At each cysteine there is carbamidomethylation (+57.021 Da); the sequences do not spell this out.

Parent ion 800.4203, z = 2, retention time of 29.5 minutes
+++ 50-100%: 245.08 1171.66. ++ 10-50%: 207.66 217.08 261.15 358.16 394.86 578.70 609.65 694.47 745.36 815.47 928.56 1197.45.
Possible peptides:
1) DELANELANKIQNK (90%)
Calculated monoisotopic mass: 1598.8264 Da | Mass error: -0.2 ppm | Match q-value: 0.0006 | Precursor neutral mass: 1598.826 Da
Fragment annotation:
- 217.08: a2
- 245.08: b2
- 261.15: y2
- 358.16: b3
- 815.47: y7
- 928.56: y8
- 1171.66: y10

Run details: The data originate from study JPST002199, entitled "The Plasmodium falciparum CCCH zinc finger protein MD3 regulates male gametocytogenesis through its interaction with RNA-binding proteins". Conditions of this sample: organism: Plasmodium falciparum. Digested with trypsin. The fragmentation method was HCD.